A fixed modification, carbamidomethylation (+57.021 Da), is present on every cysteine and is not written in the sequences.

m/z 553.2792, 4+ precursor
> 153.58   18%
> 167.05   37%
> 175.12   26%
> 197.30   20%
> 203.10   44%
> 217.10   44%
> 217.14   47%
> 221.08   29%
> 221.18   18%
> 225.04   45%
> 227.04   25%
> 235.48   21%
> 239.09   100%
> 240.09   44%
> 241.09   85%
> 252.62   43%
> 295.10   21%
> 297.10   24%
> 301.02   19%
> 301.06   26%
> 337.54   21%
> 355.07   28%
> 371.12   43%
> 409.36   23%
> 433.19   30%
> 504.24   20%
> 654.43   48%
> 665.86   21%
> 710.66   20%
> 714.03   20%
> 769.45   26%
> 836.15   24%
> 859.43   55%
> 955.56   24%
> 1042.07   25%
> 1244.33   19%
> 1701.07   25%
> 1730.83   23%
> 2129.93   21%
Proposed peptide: HASHAVGAGSADGHSVDAPVLVR
Confidence: 90%
Alternatives: none
PTMs: none; Formula: C93H148N32O31; Calculated mass: 2209.0988 Da; Error: -5.0 ppm; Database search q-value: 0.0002; Protein match: ABC transporter, ATP-binding protein NrtD (NITMOv2_1273, A0A0K2G9Q5); Residues: 257-279; Neutral mass: 2209.088 Da
Ion assignments: y1 175.12; b4(2+) 217.10; b5(2+) 252.62; b4 433.19; b5 504.24; y6 654.43; y7 769.45; y9 955.56

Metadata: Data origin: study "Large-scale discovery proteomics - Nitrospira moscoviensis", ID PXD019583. Sample from Nitrospira moscoviensis. Sample details: run type: fraction series; strain: M-1; genome: NZ_CP011801.1; material: cells; medium: NOB mineral salts medium with nitrite; setting: membrane bioreactor, steady state; extract: soluble protein fraction, high pH reversed-phase fractionated; fraction: high pH fraction 6. Enzymatic digestion was performed using trypsin. Recorded on Q Exactive.